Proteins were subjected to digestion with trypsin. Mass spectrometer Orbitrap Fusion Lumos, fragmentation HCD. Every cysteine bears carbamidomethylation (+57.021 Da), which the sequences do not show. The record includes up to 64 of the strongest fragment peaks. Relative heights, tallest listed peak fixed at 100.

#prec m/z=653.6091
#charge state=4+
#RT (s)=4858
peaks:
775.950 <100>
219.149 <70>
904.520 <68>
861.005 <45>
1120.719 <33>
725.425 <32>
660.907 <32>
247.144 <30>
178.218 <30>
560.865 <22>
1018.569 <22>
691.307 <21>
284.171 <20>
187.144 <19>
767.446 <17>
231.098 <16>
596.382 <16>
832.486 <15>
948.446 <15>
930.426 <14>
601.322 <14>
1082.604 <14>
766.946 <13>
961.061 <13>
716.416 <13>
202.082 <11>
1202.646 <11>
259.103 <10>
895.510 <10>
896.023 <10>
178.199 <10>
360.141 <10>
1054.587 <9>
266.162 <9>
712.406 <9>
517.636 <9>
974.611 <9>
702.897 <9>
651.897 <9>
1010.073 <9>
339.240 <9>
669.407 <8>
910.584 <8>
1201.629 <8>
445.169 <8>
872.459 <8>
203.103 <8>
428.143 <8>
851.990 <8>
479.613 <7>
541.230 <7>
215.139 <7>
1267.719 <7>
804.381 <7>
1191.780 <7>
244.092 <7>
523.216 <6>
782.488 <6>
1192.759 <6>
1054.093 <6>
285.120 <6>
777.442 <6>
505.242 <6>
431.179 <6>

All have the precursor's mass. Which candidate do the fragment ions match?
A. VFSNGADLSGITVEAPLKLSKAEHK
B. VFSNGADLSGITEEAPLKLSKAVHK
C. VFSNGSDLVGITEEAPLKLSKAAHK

Candidate B. Number of matched b and y ions: 16 for A, 23 for B and 5 for C.

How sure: 0.99
Ions assigned:
* 187.144 = int. IT-28
* 202.082 = int. SN
* 203.103 = int. TE-28
* 215.139 = int. IT
* 219.149 = a2
* 231.098 = int. TE
* 244.092 = int. GAD
* 247.144 = b2
* 259.103 = int. SNG
* 266.162 = y2-18
* 284.171 = y2
* 339.240 = int. PLK
* 360.141 = int. TEE
* 431.179 = int. TEEA
* 505.242 = b5
* 517.636 = y14(3+)
* 560.865 = y10(2+)
* 596.382 = y11(2+)
* 651.897 = y12-18(2+)
* 660.907 = y12(2+)
* 669.407 = y6
* 691.307 = b7
* 716.416 = y13-18(2+)
* 725.425 = y13(2+)
* 766.946 = y14-18(2+)
* 767.446 = y14-18(2+) isotope
* 775.950 = y14(2+)
* 782.488 = y7
* 804.381 = b8
* 832.486 = y15(2+)
* 851.990 = y16-18(2+)
* 861.005 = y16(2+)
* 895.510 = y17-18(2+)
* 904.520 = y17(2+)
* 910.584 = y8
* 930.426 = b10-18
* 948.446 = b10
* 961.061 = y18(2+)
* 1018.569 = y19(2+)
* 1054.093 = y20(2+)
* 1054.587 = y20(2+) isotope
* 1082.604 = y21(2+)
* 1120.719 = y10